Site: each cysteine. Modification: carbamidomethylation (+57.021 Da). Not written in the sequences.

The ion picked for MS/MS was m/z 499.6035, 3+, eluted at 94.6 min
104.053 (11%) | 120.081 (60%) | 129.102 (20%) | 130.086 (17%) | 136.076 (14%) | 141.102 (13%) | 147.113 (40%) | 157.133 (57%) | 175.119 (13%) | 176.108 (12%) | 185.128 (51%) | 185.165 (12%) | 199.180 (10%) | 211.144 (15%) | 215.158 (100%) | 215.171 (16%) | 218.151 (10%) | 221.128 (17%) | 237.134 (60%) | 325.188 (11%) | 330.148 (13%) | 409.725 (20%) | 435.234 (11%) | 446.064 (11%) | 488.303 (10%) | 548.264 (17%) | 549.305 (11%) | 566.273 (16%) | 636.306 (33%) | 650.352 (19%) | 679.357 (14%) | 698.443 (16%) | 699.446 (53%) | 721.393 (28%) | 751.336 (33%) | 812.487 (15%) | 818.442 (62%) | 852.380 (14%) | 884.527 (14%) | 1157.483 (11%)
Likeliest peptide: VHPTMIPATSMIAK
Match probability: 0.99
Elemental formula: C66H113N17O18S2; Theoretical neutral mass: 1495.7891 Da; Backbone bonds with an ion: 9 of 13; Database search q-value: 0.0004; Precursor neutral mass: 1495.789 Da; Residues the ladder does not order: V1-H2, P3-T4, S10-I12
Peak labels: 818.442 = y8+; 237.134 = b2+; 147.113 = y1+; 721.393 = y7+; 409.725 = y8++; 129.102 = y1-H2O+; 650.352 = y6+; 548.264 = b5-H2O+; 130.086 = y1-NH3+; 566.273 = b5+; 679.357 = b6+; 330.148 = internal PTM; 549.305 = y5+; 435.234 = b4+; 104.053 = M immonium; 218.151 = y2+

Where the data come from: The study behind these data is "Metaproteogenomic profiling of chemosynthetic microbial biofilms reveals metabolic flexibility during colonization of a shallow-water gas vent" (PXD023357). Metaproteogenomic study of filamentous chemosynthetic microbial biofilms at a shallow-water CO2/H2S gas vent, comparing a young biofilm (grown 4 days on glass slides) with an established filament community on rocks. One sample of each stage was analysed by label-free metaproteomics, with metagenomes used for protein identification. Sample details: organism: microbial mat metagenome (Epsilon- and Gammaproteobacteria); material: filamentous microbial biofilm; setting: shallow-water marine gas vent, about 3 m depth; extract: total protein, Laemmli buffer and urea, in-gel trypsin digest; method: label-free nanoLC-MS/MS, C18, Q Exactive HF, data-dependent acquisition. The protease used was trypsin.